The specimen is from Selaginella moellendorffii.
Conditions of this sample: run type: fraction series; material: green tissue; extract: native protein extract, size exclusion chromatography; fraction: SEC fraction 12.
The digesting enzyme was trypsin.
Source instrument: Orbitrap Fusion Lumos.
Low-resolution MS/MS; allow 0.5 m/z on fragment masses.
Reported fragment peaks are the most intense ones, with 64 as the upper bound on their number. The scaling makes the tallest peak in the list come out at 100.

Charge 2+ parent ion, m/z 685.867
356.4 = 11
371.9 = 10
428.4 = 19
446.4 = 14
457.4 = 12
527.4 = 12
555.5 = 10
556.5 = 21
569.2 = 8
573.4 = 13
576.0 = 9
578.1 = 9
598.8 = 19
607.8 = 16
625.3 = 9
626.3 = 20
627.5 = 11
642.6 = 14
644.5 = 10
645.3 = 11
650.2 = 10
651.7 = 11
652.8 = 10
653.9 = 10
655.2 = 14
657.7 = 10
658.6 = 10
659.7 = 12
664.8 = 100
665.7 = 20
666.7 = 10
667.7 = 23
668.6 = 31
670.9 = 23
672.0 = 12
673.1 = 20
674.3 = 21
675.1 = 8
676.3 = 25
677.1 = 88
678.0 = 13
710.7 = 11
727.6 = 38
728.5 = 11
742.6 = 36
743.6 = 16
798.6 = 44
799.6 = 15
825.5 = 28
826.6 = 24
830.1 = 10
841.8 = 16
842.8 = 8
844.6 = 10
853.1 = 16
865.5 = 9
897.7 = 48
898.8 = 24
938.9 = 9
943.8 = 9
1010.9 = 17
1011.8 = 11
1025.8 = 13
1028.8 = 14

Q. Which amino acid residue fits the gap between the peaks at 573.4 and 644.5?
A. That is a gap of 71.1, so it matches alanine (A) (residue mass 71.0).

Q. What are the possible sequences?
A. SSGEIVASLVGHSK
Confidence: 99%

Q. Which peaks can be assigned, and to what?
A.
- y4, 428.4
- y5, 527.4
- y7, 727.6
- y8, 798.6
- y9, 897.7
- y10, 1010.9
- y13²⁺, 642.6
- b6, 573.4
- b7, 644.5
- b9, 844.6
- b6-H2O, 555.5
- a5, 446.4
- precursor-H2O²⁺, 677.1
- y7+i, 728.5
- y8+i, 799.6
- y9+i, 898.8
- y10+i, 1011.8

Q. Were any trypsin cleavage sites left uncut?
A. No missed cleavages.

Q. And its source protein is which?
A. Pre-mRNA-processing factor 19 (PUB59-2, D8R7B2), residues 249 to 262 (shared; other genes: 1).

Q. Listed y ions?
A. y4, y5, y7, y8, y9, y10 and y13.

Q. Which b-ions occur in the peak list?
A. b6, b7 and b9.